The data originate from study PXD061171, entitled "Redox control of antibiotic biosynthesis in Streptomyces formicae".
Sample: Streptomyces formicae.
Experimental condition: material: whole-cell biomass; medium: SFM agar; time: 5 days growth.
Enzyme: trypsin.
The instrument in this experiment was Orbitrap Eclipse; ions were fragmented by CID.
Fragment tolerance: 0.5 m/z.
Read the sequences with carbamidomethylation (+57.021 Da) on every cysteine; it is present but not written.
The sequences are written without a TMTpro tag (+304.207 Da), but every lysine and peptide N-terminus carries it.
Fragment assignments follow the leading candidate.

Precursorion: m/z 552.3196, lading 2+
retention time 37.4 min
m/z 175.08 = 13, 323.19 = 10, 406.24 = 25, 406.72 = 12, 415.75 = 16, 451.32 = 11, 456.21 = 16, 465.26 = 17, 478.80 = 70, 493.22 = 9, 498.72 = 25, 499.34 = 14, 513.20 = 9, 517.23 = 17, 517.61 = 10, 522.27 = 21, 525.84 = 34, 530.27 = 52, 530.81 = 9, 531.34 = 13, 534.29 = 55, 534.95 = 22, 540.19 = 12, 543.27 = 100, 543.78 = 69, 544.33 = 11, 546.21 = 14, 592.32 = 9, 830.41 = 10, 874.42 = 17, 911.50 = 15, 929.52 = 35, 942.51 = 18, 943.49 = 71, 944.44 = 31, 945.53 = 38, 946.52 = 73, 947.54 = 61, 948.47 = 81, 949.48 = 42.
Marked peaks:
- 175.08: y1
- 415.75: b5 2+
- 465.26: a2
- 493.22: b2
- 543.27: precursor-H2O 2+
- 592.32: b3
- 830.41: b5
- 911.50: b6-H2O
- 929.52: b6
Likeliest peptide: GMVHTVR
Confidence: probable
Other possibilities: none in contention
Modified residues: only the fixed ones
Chemical formula: C41[13C]7H83N13[15N]2O12S
Monoisotopic mass: 1102.6242 Da
Mass error: +0.4 ppm
Matched intensity: 19%
Bond coverage: 4 of 6
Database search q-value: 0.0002
Protein: Large ribosomal subunit protein uL30 (rpmD, A0A291QDP3)
Residues: 45-51
Observed mass: 1102.625 Da
Residues whose order the peaks leave open: G1-M2, H4-T5